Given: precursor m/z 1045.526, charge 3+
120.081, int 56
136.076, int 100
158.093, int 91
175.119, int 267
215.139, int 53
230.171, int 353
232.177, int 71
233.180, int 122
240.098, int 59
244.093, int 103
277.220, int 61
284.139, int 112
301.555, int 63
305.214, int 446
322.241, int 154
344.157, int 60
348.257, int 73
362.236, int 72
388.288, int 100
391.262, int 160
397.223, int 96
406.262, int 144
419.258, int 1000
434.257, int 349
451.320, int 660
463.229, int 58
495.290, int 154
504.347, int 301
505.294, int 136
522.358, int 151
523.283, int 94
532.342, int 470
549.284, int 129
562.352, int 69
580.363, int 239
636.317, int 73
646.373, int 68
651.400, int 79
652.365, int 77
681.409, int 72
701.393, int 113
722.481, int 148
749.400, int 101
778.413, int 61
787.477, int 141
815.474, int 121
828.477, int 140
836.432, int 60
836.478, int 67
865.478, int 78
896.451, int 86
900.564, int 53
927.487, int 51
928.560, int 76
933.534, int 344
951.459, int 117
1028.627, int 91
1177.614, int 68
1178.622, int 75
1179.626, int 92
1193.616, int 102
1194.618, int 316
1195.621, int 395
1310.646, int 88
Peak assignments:
- y1, 451.320
- y2, 580.363
- b1, 434.257
- b2, 549.284
- b3, 636.317
- b4, 749.400
- b5, 836.432
- b6, 951.459
- y2-H2O, 562.352
- y5-CH4SO, 865.478
- a1, 406.262
- internal SQQ, 344.157
- cleaved tag, 305.214
Assignment: [+304.2071]-EDSLSDSSQQLQVEELLM[+15.9949]AMEK[+304.2071]
Assignment confidence: 0.60
Next best: [+304.2071]-EDSLSDSSQQLQVEELLMAM[+15.9949]EK[+304.2071] (confidence 0.30)
Too few site-determining ions to place the modification firmly.
Organism: Rattus norvegicus

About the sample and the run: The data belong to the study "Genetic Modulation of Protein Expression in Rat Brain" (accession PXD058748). The sample analysed here came from Rattus norvegicus. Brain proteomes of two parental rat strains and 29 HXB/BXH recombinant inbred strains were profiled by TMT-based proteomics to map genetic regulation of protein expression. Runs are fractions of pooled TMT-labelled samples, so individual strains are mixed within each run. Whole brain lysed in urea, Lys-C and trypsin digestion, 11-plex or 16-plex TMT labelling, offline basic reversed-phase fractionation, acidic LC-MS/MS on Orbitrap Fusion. The sample: material: whole brain. Proteins were cut into peptides with trypsin. For these measurements the instrument was Orbitrap Fusion and fragmentation was done by HCD.